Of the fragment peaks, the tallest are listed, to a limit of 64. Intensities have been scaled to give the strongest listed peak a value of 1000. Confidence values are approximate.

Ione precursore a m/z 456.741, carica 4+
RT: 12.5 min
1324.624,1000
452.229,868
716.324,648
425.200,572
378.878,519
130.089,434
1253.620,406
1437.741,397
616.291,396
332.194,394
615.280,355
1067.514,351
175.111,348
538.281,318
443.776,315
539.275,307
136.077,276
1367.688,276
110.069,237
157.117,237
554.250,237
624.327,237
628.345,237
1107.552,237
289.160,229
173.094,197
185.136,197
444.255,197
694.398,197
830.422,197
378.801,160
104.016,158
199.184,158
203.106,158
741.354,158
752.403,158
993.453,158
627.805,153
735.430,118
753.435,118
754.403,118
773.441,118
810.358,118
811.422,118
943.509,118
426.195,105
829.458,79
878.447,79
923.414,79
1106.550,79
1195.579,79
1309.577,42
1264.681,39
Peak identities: immonium H (110.069) | a2 (175.111) | b2 (203.106) | y4 (332.194) | precursor-H2O++++ (452.229) | y8 (810.358) | y15++ (811.422) | b16-H2O++ (830.422) | y10 (1067.514) | y11 (1253.620) | y12 (1324.624) | y13 (1437.741)
Putative peptide: TTALLAWTRPEHDGGAK
Match confidence: 0.90
Could also be: nothing close
Molecular formula: C80H126N24O25
Calculated mass: 1822.9326 Da
Intensity explained: 34%
Cleavages seen: 7 of 16
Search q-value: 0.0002
Source protein: Titin (A0A8P4FY84)
Position in protein: 6730-6746
Protein's organism: Dicentrarchus labrax
Precursor neutral mass: 1822.935 Da

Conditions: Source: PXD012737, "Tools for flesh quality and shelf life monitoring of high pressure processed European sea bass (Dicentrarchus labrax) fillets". The sample was sourced from Dicentrarchus labrax. Experimental condition: run type: pooled QC. Enzymatic digestion was performed using trypsin. The spectra were recorded on TripleTOF 5600.